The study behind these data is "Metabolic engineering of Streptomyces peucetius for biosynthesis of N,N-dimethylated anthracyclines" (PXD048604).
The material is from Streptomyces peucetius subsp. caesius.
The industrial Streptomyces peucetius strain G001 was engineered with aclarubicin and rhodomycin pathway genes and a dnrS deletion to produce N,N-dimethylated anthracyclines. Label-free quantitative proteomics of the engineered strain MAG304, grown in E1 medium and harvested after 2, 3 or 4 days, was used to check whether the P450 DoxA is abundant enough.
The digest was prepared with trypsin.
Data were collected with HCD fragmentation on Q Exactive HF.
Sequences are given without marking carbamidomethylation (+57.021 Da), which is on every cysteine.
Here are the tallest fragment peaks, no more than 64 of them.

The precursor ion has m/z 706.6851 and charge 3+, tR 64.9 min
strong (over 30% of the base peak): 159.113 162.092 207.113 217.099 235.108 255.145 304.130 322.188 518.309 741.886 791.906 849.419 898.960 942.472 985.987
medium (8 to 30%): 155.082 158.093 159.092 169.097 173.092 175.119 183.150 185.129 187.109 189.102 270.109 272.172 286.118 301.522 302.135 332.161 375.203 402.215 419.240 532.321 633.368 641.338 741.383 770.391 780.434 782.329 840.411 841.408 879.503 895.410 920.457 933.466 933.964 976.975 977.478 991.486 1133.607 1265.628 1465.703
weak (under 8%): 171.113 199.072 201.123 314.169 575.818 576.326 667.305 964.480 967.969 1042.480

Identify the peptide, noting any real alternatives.
FSSVDTAEMDRVFTLFPR
How sure: 99%

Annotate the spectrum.
155.082 TA-H2O internal; 158.093 y1-NH3; 159.113 SV-CO internal; 169.097 SV-H2O internal; 173.092 TA internal; 175.119 y1; 187.109 SV internal; 207.113 a2; 217.099 b2-H2O; 235.108 b2; 255.145 y2-NH3; 272.172 y2; 302.135 SVD internal; 304.130 b3-H2O; 402.215 y3-NH3; 419.240 y3; 518.309 y8^2+; 532.321 y4; 575.818 y9^2+; 633.368 y5; 641.338 y10^2+; 741.383 y12^2+; 741.886 y12^2+ 13C; 780.434 y6; 791.906 y13^2+; 840.411 y14-H2O^2+; 841.408 b15-H2O^2+; 849.419 y14^2+; 879.503 y7; 898.960 y15^2+; 933.466 y16-H2O^2+; 933.964 y16-NH3^2+; 942.472 y16^2+; 976.975 y17-H2O^2+; 977.478 y17-NH3^2+; 985.987 y17^2+; 1133.607 y9-NH3

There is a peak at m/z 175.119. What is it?
The signal at m/z 175.119 is annotated y1: the last residue (R), charge 1+.

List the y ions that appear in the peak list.
y1, y2, y3, y4, y5, y6, y7, y8, y9, y10, y12, y13, y14, y15, y16 and y17.

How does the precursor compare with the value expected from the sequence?
Compared with the calculated m/z (706.6823), the error amounts to +3.9 ppm.